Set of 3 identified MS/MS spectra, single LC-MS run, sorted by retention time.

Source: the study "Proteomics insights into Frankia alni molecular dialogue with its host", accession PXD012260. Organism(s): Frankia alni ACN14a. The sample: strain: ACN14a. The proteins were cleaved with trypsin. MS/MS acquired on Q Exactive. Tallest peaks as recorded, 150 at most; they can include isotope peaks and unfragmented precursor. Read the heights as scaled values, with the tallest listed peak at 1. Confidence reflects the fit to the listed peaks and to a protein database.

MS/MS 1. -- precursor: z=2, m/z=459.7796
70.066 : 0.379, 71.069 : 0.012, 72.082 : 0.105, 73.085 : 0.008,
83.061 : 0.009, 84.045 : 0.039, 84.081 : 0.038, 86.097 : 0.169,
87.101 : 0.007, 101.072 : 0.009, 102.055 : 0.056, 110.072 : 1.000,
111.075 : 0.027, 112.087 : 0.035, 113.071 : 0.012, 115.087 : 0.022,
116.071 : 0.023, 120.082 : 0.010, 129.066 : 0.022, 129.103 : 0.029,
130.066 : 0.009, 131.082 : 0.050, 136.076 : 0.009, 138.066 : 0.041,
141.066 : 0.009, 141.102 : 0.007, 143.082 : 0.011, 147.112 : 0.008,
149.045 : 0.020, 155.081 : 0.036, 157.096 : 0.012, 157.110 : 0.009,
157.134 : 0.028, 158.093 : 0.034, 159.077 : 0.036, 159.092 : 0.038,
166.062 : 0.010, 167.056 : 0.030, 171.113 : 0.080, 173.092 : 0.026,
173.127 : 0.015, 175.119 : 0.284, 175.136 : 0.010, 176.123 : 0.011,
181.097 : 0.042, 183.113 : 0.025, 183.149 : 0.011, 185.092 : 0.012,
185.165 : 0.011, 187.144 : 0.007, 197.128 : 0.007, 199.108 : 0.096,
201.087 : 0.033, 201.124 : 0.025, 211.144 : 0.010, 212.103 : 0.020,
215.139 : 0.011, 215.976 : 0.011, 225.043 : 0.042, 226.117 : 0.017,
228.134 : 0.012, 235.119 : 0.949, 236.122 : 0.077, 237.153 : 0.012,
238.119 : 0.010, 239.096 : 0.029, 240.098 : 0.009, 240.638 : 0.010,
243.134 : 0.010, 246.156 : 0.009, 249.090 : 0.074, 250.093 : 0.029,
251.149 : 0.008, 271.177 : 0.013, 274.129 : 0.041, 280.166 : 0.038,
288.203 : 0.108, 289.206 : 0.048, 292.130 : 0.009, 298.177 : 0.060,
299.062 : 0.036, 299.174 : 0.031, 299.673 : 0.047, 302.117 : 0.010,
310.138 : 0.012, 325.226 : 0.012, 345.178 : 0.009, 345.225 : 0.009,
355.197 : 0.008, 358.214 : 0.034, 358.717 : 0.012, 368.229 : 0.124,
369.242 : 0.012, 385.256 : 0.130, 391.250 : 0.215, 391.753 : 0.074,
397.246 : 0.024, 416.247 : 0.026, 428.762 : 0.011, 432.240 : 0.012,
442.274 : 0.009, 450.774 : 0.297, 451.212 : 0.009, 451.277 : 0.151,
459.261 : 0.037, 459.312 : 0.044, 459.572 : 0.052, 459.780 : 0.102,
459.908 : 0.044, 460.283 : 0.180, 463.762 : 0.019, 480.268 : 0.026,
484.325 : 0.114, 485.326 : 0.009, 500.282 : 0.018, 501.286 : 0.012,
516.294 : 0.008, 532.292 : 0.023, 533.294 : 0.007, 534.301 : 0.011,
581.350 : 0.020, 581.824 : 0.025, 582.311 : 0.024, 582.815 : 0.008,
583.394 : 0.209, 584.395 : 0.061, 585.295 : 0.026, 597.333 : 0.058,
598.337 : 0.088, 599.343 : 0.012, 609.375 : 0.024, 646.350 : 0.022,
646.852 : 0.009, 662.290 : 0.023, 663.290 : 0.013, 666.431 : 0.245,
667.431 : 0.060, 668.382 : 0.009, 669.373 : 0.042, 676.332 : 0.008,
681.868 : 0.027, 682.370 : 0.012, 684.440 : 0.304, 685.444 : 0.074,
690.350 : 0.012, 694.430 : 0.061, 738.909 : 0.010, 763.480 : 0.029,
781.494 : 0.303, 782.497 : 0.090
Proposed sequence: HPTVVPLR
Confidence: 99%
Other candidates: none
Theoretical neutral mass: 917.5447 Da | Share of listed intensity explained: 73%
Annotated peaks:
* 110.072 = Imm-H
* 235.119 = b2
* 70.066 = Imm-P
* 684.440 = y6
* 781.494 = y7
* 450.774 = prec-H2O 2+
* 175.119 = y1
* 666.431 = y6-H2O
* 391.250 = y7 2+
* 583.394 = y5
* 86.097 = Imm-L/I
* 451.277 = prec-H2O 2+ M+1
* 385.256 = y3
* 368.229 = y3-NH3
* 484.325 = y4
* 288.203 = y2
* 72.082 = Imm-V
* 459.780 = prec 2+
* 199.108 = internal-PT
* 782.497 = y7 M+1
* 171.113 = internal-PT-CO
* 236.122 = b2 M+1
* 685.444 = y6 M+1
* 391.753 = y7 2+ M+1
* 584.395 = y5 M+1
* 667.431 = y6-H2O M+1
* 298.177 = internal-PTV
* 289.206 = y2 M+1
* 181.097 = internal-PT-H2O
* 280.166 = internal-PTV-H2O
* 112.087 = Imm-R-NH3
* 158.093 = y1-NH3
* 763.480 = y7-H2O
* 111.075 = Imm-H M+1
* 201.124 = internal-TV
* 183.113 = internal-TV-H2O
* 397.246 = internal-PTVV
* 173.127 = internal-TV-CO
* 271.177 = y2-NH3
* 71.069 = Imm-P M+1
* 176.123 = y1 M+1
* 534.301 = b5
* 183.149 = internal-PL-CO
* 211.144 = internal-PL
* 485.326 = y4 M+1
* 157.110 = y1-H2O
* 516.294 = b5-H2O
* 73.085 = Imm-V M+1
* 197.128 = internal-VP
* 87.101 = Imm-L/I M+1

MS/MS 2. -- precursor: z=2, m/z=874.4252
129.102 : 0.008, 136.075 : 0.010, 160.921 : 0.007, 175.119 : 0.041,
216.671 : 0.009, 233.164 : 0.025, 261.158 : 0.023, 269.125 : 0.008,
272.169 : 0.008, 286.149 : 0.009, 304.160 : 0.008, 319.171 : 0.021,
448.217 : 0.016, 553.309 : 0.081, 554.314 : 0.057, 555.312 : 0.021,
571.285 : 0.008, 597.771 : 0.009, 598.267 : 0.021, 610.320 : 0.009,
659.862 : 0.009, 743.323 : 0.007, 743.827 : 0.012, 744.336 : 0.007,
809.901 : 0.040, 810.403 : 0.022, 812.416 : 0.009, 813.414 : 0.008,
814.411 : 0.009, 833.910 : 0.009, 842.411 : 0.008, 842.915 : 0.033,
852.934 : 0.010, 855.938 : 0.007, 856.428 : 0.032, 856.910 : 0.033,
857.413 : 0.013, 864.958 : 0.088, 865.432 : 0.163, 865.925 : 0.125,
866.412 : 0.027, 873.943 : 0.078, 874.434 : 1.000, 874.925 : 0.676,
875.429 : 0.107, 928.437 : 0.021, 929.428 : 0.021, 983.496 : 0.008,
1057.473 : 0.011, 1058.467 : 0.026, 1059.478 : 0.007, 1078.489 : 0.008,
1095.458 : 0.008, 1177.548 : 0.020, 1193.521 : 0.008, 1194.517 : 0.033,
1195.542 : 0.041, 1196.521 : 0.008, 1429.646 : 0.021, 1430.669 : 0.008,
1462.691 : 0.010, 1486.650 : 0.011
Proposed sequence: ERGVEVALETSEEGSR
Confidence: 99%
Other candidates: none
Theoretical neutral mass: 1746.8384 Da | Share of listed intensity explained: 12%
Annotated peaks:
* 865.432 = prec-H2O 2+
* 175.119 = y1
* 809.901 = y15 2+
* 810.403 = y15 2+ M+1
* 319.171 = y3
* 1429.646 = b13
* 1177.548 = y11
* 448.217 = y4
* 1462.691 = y14
* 286.149 = b2
* 571.285 = b5
* 269.125 = b2-NH3
* 1078.489 = y10
* 983.496 = b9

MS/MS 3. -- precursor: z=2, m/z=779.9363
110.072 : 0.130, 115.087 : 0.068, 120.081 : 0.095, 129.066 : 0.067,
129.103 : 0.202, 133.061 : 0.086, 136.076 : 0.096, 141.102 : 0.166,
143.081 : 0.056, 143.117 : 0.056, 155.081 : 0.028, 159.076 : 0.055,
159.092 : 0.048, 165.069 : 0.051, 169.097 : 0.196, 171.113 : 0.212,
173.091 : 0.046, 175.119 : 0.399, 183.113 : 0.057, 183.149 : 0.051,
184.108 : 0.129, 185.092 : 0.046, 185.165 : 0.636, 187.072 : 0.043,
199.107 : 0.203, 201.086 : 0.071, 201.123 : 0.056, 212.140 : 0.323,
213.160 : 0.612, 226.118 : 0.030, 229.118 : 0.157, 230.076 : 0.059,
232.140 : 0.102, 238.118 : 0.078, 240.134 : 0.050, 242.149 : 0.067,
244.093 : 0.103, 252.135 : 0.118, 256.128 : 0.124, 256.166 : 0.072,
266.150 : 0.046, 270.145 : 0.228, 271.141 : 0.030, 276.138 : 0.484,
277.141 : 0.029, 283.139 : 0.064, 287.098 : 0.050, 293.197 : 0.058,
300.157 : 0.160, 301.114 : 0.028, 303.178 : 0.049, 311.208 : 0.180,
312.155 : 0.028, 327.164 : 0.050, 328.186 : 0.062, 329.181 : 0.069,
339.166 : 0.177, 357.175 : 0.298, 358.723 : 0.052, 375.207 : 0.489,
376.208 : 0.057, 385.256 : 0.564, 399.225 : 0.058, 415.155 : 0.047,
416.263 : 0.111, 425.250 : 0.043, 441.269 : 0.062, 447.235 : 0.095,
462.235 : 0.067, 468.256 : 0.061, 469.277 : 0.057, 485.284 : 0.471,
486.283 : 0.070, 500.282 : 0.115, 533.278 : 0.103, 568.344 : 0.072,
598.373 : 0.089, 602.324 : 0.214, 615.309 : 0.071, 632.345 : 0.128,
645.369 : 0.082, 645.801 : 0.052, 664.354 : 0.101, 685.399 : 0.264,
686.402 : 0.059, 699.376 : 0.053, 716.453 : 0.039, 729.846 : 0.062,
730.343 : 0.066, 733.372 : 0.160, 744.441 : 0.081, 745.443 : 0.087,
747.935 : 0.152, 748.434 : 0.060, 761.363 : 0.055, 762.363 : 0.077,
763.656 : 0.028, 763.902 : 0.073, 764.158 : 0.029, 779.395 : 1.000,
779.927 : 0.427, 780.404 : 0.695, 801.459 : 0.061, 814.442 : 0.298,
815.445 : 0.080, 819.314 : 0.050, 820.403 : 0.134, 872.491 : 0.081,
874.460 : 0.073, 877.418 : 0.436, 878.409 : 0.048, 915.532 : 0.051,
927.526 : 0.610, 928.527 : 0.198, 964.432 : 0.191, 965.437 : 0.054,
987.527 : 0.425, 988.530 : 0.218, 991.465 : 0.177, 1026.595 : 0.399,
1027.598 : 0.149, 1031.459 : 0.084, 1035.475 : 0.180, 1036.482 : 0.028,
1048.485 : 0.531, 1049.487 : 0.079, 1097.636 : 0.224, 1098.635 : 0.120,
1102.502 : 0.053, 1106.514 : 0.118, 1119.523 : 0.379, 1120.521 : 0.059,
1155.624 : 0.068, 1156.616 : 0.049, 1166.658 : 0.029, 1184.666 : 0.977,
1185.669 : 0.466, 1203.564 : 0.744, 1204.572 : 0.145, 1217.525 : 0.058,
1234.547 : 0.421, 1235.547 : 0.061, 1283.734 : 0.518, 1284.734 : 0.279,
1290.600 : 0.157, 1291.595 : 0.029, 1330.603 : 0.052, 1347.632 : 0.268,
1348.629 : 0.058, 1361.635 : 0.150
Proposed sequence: M(+15.99)KVSAVLESLPGVGR
Confidence: 99%
Other candidates: none
Theoretical neutral mass: 1557.8549 Da | Share of listed intensity explained: 33%
Annotated peaks:
* 1184.666 = y12
* 927.526 = y9
* 1283.734 = y13
* 375.207 = b3
* 276.138 = b2
* 485.284 = y5
* 1185.669 = y12 M+1
* 175.119 = y1
* 1026.595 = y10
* 212.140 = b2-CH4SO
* 814.442 = y8
* 1284.734 = y13 M+1
* 685.399 = y7
* 1097.636 = y11
* 928.527 = y9 M+1
* 311.208 = b3-CH4SO
* 747.935 = prec-CH4SO 2+
* 1027.598 = y10 M+1
* 632.345 = b6
* 1098.635 = y11 M+1
* 533.278 = b5
* 232.140 = y2
* 598.373 = y6
* 815.445 = y8 M+1
* 568.344 = b6-CH4SO
* 486.283 = y5 M+1
* 462.235 = b4
* 468.256 = y5-NH3
* 748.434 = prec-CH4SO 2+ M+1
* 686.402 = y7 M+1
* 376.208 = b3 M+1
* 469.277 = b5-CH4SO
* 1166.658 = y12-H2O
* 277.141 = b2 M+1
Likely also present: LVLDAGNGSMGELQR (2+, m/z 780.40): b2 213.160, y2 303.178, y3 416.263, b4 441.269, y5 602.324, y6 733.372, y7 820.403, y8 877.418, y9 991.465, y10 1048.485, y11 1119.523, y12 1234.547, y13 1347.632